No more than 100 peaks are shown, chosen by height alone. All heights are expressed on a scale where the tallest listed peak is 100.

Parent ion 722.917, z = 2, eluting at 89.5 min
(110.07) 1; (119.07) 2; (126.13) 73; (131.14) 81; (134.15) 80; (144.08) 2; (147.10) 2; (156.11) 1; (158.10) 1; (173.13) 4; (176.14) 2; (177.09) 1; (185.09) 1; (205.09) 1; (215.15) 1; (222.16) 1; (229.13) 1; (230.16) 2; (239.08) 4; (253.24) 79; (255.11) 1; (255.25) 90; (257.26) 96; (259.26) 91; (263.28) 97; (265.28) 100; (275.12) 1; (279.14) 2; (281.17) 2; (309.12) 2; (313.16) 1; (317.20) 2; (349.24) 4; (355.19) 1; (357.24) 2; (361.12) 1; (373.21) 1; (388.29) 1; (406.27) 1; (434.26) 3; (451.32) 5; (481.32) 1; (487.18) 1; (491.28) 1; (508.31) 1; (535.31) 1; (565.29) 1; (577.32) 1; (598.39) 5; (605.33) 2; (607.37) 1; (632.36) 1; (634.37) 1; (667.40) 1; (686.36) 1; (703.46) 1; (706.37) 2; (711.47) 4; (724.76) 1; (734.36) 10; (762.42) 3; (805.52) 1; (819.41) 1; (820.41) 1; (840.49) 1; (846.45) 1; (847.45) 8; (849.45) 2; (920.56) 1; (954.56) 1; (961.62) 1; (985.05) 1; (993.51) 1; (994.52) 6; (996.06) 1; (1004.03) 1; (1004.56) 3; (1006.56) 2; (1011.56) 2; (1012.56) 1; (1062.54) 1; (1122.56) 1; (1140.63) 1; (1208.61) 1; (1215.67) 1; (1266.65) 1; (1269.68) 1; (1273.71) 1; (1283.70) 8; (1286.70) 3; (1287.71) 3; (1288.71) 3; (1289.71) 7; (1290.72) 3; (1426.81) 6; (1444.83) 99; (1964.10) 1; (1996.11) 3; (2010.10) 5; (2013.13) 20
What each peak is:
1444.83 precursor
131.14 reporter
134.15 reporter
126.13 reporter
734.36 b4
847.45 b5
994.52 b6
598.39 y2
451.32 y1
711.47 y3
434.26 b1
605.33 b3
706.37 a4
577.32 a3
954.56 y5
406.27 a1
491.28 b2
Best candidate: [+304.2071]-EGNELFK[+304.2071] (high, 90%)
PTMs: a TMTpro tag on the N-terminus and a TMTpro tag on K7
Theoretical neutral mass: 1443.8219 Da
Share of listed intensity explained: 35%
Backbone bonds with an ion: 6 of 6

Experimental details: Biological source: Cricetulus griseus. Sample conditions: run type: fraction series; strain: CHO-K1 GS; material: cells; extract: tryptic peptides, high pH reversed-phase fraction; fraction: fraction 2. enzyme=trypsin. Mass spectrometer: timsTOF Pro.